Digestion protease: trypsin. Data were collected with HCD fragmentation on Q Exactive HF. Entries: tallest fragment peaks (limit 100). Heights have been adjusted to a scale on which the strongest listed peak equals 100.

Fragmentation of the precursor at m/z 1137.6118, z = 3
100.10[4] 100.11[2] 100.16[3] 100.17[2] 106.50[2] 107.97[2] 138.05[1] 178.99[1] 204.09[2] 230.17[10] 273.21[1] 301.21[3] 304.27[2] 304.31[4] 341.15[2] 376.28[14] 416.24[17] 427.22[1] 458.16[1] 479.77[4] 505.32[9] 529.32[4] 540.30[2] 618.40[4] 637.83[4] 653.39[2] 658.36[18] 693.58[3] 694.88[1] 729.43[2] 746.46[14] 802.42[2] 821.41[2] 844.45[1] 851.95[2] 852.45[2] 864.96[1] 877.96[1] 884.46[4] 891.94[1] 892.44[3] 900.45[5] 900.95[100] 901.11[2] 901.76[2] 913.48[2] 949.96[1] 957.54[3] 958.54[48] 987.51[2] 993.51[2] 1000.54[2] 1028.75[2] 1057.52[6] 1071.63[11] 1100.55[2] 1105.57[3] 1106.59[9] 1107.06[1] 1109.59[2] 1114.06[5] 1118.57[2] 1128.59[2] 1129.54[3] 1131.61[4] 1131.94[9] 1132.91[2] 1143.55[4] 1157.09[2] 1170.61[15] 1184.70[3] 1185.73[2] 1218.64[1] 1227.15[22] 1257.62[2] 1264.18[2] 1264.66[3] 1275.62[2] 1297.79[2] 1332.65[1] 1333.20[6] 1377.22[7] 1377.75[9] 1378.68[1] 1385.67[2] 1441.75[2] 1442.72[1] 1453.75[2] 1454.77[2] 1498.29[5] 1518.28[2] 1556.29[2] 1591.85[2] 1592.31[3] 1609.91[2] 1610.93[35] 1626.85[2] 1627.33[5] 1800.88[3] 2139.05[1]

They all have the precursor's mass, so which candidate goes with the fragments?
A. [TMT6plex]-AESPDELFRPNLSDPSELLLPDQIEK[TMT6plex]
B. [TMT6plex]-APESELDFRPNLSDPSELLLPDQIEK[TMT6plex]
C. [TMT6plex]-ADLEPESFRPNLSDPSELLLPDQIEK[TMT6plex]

Pick C, [TMT6plex]-ADLEPESFRPNLSDPSELLLPDQIEK[TMT6plex]. b and y ions matched to peaks: 22 for A, 22 for B and 30 for C.

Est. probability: 99%
Identified fragments: 900.95 [b14^2+] | 958.54 [y6] | 1610.93 [y12] | 1227.15 [b20^2+] | 658.36 [b4] | 416.24 [b2] | 1170.61 [b19^2+] | 746.46 [y4] | 376.28 [y1] | 1071.63 [y7] | 230.17 [intact tag] | 505.32 [y2] | 1131.94 [p-17^3+] | 1377.22 [y22^2+] | 1057.52 [b17^2+] | 1333.20 [b22^2+] | 1114.06 [b18^2+] | 1498.29 [y24^2+] | 479.77 [y6^2+] | 529.32 [b3] | 884.46 [b6] | 637.83 [b9^2+] | 618.40 [y3] | 1131.61 [p-18^3+] | 1184.70 [y8] | 1800.88 [b14] | 301.21 [b1] | 892.44 [b14-17^2+] | 1100.55 [b8-18] | 1257.62 [b9-17] | 729.43 [y4-17] | 653.39 [int PSELLL] | 341.15 [int PDQ] | 1264.18 [y20^2+] | 1518.28 [b25^2+] | 1441.75 [y23^2+] | 1118.57 [b8] | 1453.75 [b24^2+] | 1297.79 [y9] | 891.94 [b14-18^2+] | 1218.64 [b20-17^2+] | 273.21 [a1] | 427.22 [int PSEL]